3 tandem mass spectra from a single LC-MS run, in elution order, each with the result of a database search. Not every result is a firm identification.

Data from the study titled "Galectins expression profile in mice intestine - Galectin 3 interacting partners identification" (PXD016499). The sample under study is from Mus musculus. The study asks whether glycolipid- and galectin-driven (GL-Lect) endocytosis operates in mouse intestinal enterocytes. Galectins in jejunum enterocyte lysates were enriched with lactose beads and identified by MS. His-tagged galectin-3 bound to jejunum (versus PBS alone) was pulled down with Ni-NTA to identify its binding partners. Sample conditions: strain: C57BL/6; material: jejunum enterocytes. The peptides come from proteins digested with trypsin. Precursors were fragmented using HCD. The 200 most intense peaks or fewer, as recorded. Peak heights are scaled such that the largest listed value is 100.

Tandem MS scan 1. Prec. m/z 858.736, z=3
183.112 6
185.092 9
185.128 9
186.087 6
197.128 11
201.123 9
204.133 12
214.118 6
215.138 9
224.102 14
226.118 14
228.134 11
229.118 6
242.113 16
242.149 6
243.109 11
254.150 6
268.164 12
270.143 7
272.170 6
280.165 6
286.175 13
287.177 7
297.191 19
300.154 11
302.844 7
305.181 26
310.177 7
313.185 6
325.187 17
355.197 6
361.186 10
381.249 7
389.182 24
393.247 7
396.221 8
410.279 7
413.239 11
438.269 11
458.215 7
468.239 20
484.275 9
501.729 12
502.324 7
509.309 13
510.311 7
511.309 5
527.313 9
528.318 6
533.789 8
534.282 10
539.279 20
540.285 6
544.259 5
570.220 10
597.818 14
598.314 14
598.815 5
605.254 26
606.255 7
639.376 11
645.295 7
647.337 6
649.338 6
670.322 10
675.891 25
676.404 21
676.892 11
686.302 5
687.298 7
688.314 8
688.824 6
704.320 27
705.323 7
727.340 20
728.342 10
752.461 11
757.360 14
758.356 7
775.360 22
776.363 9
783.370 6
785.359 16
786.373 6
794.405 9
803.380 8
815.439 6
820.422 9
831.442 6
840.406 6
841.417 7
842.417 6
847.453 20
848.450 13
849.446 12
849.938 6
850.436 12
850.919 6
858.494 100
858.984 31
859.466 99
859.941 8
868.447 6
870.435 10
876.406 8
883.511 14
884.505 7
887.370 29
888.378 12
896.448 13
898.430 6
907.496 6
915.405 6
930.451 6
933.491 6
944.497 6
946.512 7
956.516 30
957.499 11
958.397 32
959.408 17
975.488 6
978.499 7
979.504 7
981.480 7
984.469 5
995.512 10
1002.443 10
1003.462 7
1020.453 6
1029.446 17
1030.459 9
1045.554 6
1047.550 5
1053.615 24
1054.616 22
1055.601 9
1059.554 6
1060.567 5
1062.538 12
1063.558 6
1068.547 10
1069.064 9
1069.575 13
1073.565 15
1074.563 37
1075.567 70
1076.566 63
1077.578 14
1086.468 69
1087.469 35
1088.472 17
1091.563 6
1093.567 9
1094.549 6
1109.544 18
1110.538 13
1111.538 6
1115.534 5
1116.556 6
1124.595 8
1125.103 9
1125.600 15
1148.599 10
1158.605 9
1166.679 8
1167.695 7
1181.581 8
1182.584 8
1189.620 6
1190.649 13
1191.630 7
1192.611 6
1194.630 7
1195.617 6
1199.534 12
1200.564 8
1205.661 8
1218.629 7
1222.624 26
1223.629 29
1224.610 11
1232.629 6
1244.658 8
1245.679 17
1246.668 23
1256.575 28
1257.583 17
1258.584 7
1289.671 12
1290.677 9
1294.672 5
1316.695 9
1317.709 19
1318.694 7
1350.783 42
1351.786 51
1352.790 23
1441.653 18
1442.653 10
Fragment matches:
204.133 y(2)
305.181 y(3)
468.239 y(4)
539.279 y(5)
270.143 y(5)++
670.322 y(6)
727.340 y(7)
887.370 y(8)
958.397 y(9)
1029.446 y(10)
1086.468 y(11)
1256.575 y(13)
1441.653 y(15)
242.113 b(2)
389.182 b(3)
605.254 b(5)
704.320 b(6)
775.360 b(7)
876.406 b(8)
1020.453 b(10)
224.102 b(2)-H2O
687.298 b(6)-NH3
915.405 b(9)-H2O
1002.443 b(10)-H2O
1115.534 b(11)-H2O
214.118 a(2)
361.186 a(3)
228.134 internal-GLG
242.149 internal-LGA
243.109 internal-GQG
313.185 internal-LGAA
540.285 y(5) isotope
606.255 b(5) isotope
705.323 b(6) isotope
728.342 y(7) isotope
776.363 b(7) isotope
888.378 y(8) isotope
959.408 y(9) isotope
1087.469 y(11) isotope
1088.472 y(11) 2nd isotope
1257.583 y(13) isotope
1258.584 y(13) 2nd isotope
1442.653 y(15) isotope
Top candidate: (ac)-QAFTDVATGSLGQGLGAAC(cam)GMAYTGK, probability 90%
Elemental formula: C109H172N30O38S2 | Share of listed intensity explained: 26% | Observed mass: 2573.186 Da

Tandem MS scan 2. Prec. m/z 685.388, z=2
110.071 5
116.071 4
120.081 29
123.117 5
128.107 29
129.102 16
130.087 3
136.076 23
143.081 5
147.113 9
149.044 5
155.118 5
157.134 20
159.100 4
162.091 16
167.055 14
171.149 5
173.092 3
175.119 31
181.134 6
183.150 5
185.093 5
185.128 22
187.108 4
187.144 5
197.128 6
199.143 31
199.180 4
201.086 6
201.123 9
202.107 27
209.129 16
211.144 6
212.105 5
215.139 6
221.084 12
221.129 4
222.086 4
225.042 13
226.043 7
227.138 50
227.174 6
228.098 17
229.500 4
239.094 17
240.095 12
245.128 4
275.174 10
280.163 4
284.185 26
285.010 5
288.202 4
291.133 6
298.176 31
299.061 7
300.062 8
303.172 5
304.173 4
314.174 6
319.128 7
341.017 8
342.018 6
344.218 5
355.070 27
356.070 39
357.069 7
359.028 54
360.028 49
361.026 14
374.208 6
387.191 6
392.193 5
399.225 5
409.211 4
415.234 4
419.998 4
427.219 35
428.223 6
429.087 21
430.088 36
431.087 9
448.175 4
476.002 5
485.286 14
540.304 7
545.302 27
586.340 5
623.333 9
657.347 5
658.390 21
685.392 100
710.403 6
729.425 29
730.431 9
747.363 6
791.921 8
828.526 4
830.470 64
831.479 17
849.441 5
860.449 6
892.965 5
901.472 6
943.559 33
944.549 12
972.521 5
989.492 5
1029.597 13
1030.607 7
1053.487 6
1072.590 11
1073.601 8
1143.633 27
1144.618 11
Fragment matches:
175.119 y(1)
545.302 y(5)
658.390 y(6)
729.425 y(7)
830.470 y(8)
943.559 y(9)
1072.590 y(10)
1143.633 y(11)
227.138 b(2)
298.176 b(3)
427.219 b(4)
540.304 b(5)
209.129 b(2)-H2O
280.163 b(3)-H2O
409.211 b(4)-H2O
623.333 b(6)-H2O
128.107 a(1)
199.143 a(2)
399.225 a(4)
428.223 b(4) isotope
730.431 y(7) isotope
831.479 y(8) isotope
1073.601 y(10) isotope
Top candidate: (ac)-LAAELTALGALER, probability 75% or other, probability 25%
Observed mass: 1368.761 Da

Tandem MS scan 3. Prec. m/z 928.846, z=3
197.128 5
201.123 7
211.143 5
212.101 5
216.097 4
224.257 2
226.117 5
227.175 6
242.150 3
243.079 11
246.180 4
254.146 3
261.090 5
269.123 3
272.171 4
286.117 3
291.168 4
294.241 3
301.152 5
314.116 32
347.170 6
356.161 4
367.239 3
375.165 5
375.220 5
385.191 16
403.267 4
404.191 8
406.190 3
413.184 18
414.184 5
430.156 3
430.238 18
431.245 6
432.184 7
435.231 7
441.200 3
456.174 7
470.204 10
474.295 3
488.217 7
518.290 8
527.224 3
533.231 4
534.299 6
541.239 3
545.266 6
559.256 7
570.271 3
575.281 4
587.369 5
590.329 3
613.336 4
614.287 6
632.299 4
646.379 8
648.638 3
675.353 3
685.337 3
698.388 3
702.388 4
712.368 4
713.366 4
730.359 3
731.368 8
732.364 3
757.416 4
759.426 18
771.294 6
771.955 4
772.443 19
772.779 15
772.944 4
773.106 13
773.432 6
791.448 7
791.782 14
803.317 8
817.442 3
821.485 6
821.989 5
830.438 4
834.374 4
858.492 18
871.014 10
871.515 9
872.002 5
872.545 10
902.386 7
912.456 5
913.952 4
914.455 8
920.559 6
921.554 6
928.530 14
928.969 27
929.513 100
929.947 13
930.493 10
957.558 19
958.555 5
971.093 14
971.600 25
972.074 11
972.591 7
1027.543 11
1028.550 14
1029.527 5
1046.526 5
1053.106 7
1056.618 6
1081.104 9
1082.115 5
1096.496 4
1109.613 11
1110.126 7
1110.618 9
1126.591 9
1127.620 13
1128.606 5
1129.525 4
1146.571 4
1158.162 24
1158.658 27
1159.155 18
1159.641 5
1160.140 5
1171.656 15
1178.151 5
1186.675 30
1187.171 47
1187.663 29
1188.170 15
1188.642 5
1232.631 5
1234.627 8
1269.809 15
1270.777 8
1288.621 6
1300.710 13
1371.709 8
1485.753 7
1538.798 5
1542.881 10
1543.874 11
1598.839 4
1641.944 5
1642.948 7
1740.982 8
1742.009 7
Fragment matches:
403.267 y(3)
518.290 y(4)
646.379 y(5)
872.545 y(7)
1269.809 y(11)
1542.881 y(13)
771.955 y(13)++
1641.944 y(14)
821.485 y(14)++
871.014 y(15)++
920.559 y(16)++
971.093 y(17)++
1081.104 y(19)++
1109.613 y(20)++
1158.162 y(21)++
1186.675 y(22)++
243.079 b(2)
314.116 b(3)
413.184 b(4)
470.204 b(5)
1178.151 y(22)-NH3++
286.117 a(3)
385.191 a(4)
212.101 internal-GPG
254.146 internal-VGP
269.123 internal-GPGG
375.165 internal-PGGY
575.281 internal-PGGYTV
414.184 b(4) isotope
821.989 y(14)++ isotope
871.515 y(15)++ isotope
971.600 y(17)++ isotope
1158.658 y(21)++ isotope
1159.155 y(21)++ 2nd isotope
1187.171 y(22)++ isotope
1187.663 y(22)++ 2nd isotope
1188.170 y(22)++ 3rd isotope
1543.874 y(13) isotope
1642.948 y(14) isotope
Top candidate: C(pyrocam)VAVGPGGYTVVVC(cam)IGQIVLLKDQKK, probability 75% or other, probability 25%
Observed mass: 2783.516 Da